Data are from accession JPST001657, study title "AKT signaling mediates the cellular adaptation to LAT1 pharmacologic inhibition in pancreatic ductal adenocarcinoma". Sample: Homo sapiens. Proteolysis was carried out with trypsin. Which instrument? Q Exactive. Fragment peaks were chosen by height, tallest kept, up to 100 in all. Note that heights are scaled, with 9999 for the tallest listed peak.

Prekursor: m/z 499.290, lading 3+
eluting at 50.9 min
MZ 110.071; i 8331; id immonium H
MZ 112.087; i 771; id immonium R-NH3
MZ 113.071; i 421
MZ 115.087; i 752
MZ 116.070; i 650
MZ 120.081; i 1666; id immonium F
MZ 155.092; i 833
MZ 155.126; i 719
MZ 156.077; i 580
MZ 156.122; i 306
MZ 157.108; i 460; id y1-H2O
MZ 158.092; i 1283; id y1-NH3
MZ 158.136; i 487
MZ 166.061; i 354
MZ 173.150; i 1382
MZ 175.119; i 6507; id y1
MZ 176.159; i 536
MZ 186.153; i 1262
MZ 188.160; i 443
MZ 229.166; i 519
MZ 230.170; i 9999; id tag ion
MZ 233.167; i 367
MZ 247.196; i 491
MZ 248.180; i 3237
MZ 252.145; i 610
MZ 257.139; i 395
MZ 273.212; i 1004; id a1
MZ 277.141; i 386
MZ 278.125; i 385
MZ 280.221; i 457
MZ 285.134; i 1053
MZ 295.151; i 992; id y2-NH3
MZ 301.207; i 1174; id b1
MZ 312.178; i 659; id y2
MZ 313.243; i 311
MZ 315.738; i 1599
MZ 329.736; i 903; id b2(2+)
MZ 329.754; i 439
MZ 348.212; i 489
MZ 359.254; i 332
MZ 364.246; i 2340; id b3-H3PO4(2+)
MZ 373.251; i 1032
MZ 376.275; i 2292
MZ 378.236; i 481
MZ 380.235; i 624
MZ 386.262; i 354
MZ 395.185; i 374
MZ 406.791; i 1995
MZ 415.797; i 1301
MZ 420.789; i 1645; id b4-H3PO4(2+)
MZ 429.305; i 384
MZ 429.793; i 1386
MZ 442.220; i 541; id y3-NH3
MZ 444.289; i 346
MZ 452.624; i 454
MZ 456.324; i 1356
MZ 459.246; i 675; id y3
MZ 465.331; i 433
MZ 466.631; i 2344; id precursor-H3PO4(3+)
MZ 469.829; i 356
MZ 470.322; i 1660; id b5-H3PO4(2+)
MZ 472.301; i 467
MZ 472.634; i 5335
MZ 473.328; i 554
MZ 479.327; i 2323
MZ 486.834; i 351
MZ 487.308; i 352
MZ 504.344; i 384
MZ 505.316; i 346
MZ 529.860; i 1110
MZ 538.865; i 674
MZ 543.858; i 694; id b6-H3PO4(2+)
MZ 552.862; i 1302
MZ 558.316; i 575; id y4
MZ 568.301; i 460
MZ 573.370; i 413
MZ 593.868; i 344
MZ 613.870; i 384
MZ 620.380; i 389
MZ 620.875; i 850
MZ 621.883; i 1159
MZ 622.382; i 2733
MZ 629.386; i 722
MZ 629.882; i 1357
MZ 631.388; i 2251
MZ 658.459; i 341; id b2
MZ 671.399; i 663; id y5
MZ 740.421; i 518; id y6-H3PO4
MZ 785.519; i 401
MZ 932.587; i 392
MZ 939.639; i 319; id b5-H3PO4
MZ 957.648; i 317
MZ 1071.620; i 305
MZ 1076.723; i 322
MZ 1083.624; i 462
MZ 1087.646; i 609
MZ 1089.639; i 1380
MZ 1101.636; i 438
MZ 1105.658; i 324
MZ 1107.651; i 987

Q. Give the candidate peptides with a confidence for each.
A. (tmt)-AK(tmt)S(ph)IVFHR 99%

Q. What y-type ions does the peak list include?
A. y1, y2, y3, y4 and y5.

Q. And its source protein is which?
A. GTP-binding nuclear protein Ran (RAN, P62826), residues 133 to 140.

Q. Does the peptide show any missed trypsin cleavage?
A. Count: 1. Location: after K2.